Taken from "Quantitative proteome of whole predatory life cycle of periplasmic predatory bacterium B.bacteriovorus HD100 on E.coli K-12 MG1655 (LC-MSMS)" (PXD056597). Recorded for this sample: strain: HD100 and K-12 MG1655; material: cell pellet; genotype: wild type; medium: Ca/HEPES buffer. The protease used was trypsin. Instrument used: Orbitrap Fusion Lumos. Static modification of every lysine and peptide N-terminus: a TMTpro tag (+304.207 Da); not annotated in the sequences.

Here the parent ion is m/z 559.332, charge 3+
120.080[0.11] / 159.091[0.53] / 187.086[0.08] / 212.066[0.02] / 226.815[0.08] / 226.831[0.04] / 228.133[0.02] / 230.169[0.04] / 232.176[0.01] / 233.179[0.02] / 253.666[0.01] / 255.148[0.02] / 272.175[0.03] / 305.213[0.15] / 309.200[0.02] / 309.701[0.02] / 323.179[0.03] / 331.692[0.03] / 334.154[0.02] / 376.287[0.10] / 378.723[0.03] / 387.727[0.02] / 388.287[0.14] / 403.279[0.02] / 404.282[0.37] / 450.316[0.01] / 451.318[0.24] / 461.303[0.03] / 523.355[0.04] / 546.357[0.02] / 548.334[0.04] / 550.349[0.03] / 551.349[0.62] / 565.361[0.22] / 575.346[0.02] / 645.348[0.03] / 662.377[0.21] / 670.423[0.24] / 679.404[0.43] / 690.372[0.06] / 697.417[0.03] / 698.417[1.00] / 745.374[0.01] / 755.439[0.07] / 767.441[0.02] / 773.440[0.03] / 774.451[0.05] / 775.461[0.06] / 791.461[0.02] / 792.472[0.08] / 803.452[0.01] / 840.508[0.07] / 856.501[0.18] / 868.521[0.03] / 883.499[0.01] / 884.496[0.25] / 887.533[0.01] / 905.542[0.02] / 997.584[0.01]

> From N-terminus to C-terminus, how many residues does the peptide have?
Peptide length = 8 residues.

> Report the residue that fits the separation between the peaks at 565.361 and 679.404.
The interval measures 114.043 and matches asparagine (N), residue mass 114.043.

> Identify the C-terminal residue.
The residue is lysine (K).

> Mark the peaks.
120.08 is F immonium, 159.09 is W immonium, 228.13 is internal IN, 305.21 is whole tag, 331.69 is y3-NH3++, 334.15 is internal FW, 376.29 is a1+, 404.28 is b1+, 451.32 is y1+, 523.36 is a2+, 548.33 is y2-NH3+, 551.35 is b2+, 565.36 is y2+, 662.38 is y3-NH3+, 670.42 is a3+, 679.40 is y3+, 698.42 is b3+, 775.46 is y4-NH3+, 856.50 is a4+, 884.50 is b4+, 997.58 is b5+

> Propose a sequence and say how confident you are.
- VFFWINNK, probability 0.99

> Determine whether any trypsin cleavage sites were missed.
No missed cleavages.

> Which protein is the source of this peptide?
NADH dehydrogenase I chain G (nuoG, Q6MIR8), residues 316 to 323.

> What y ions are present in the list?
y1, y2 and y3.